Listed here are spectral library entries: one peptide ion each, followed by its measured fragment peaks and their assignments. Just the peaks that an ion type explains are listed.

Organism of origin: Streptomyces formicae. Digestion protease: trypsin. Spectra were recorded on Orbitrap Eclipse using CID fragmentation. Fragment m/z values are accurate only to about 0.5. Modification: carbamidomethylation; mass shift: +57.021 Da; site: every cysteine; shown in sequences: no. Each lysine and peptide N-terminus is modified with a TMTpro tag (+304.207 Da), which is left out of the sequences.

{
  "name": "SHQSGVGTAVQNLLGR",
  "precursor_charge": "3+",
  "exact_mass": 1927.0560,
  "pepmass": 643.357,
  "mzs": [329.17, 401.20, 450.72, 479.26, 520.79, 529.33, 565.35, 614.89, 700.47, 799.51, 849.39, 870.50, 1028.63],
  "intensities": [49, 75, 100, 54, 58, 80, 64, 42, 74, 72, 74, 43, 84],
  "ion": ["b3(2+)", "b5(2+)", "b6(2+)", "b7(2+)", "b8-18(2+)", "b2", "b9(2+)", "b10(2+)", "y6", "y7", "b14(2+)", "y8", "y10"]
}
Match confidence: 0.99

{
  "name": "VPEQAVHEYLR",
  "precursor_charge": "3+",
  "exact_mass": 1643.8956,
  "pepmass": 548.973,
  "mzs": [359.29, 404.32, 415.23, 451.31, 452.34, 499.26, 508.24, 580.32, 597.79, 630.40, 717.39, 718.45, 816.43, 829.47, 928.57],
  "intensities": [73, 74, 37, 71, 29, 24, 34, 47, 26, 50, 100, 26, 25, 33, 29],
  "ion": ["y5(2+)", "b1", "b5(2+)", "y3", "y3 iso1", "y8-18(2+)", "y8(2+)", "y4", "b8(2+)", "b3", "y5", "y5 iso1", "y6", "b5", "b6"]
}
Match confidence: 0.99

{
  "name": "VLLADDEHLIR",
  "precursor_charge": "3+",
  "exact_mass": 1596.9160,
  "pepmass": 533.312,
  "mzs": [288.22, 325.23, 334.21, 391.73, 401.30, 404.31, 449.20, 484.80, 517.35, 518.51, 521.38, 527.39, 538.36, 599.41, 630.48, 655.83, 667.44, 701.50, 712.61, 782.47, 816.49, 897.49, 898.49, 931.56, 968.52, 1060.60],
  "intensities": [32, 32, 21, 48, 47, 36, 29, 52, 100, 32, 18, 82, 31, 55, 84, 41, 19, 21, 48, 23, 31, 51, 16, 29, 29, 18],
  "ion": ["y2", "y5-18(2+)", "y5(2+)", "y6(2+)", "y3", "b1", "y7(2+)", "y8(2+)", "b2", "b2 iso1", "y4-17", "parent-18(3+)", "y4", "b8(2+)", "b3", "b9(2+)", "y5", "b4", "b10(2+)", "y6", "b5", "y7", "y7 iso1", "b6", "y8", "b7"]
}
Match confidence: 0.99

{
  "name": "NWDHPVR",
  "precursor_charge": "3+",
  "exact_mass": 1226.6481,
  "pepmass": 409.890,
  "mzs": [175.13, 254.62, 312.19, 371.26, 372.23, 404.02, 419.28, 420.09, 429.20, 508.29, 605.36, 623.36, 720.39, 721.29],
  "intensities": [4, 23, 2, 64, 7, 100, 8, 3, 25, 17, 5, 3, 31, 5],
  "ion": ["y1", "y4(2+)", "y5(2+)", "y3", "y3 iso1", "parent-18(3+)", "b1", "b1 iso1", "b4(2+)", "y4", "b2", "y5", "b3", "b3 iso1"]
}
Match confidence: 0.99